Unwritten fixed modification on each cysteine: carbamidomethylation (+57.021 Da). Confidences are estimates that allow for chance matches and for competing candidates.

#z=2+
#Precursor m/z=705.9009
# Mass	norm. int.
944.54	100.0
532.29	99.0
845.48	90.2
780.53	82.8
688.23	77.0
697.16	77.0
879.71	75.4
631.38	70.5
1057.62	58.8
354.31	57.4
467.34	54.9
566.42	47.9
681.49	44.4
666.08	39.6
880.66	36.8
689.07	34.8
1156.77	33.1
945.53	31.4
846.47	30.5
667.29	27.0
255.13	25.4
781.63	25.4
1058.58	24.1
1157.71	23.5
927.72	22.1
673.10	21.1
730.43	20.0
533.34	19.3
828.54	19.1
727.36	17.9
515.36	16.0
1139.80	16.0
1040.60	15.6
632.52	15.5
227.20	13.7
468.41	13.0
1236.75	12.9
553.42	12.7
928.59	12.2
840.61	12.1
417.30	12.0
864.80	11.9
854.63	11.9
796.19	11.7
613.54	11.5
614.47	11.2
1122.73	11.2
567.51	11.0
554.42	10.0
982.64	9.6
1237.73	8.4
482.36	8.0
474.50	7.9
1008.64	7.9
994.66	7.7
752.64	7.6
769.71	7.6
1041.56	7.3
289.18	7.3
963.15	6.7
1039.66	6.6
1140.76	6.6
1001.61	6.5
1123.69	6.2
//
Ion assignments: 227.20 = a2 | 255.13 = b2 | 289.18 = y2 | 354.31 = b3 | 417.30 = y3 | 467.34 = b4 | 468.41 = b4 M+1 | 515.36 = y4-NH3 | 532.29 = y4 | 533.34 = y4 M+1 | 566.42 = b5 | 567.51 = b5 M+1 | 631.38 = y5 | 632.52 = y5 M+1 | 681.49 = b6 | 697.16 = precursor-H2O++ | 730.43 = y6 | 752.64 = a7 | 780.53 = b7 | 781.63 = b7 M+1 | 828.54 = y7-NH3 | 845.48 = y7 | 846.47 = y7 M+1 | 879.71 = b8 | 880.66 = b8 M+1 | 944.54 = y8 | 945.53 = y8 M+1 | 994.66 = b9 | 1039.66 = y9-H2O | 1040.60 = y9-NH3 | 1041.56 = y9-NH3 M+1 | 1057.62 = y9 | 1058.58 = y9 M+1 | 1122.73 = b10 | 1123.69 = b10 M+1 | 1156.77 = y10 | 1157.71 = y10 M+1 | 1236.75 = b11
Proposed peptide: (+42.01)-LVVIVDVVDQNR (prob. 0.90)
Molecular formula: C62H107N17O20; Precursor error: -0.4 ppm; Explained intensity: 75%; Precursor neutral mass: 1409.787 Da

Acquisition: The biological material was derived from Arabidopsis thaliana. Enzyme: trypsin. MS used: LTQ Orbitrap Velos. Fragment m/z values are accurate only to about 0.5.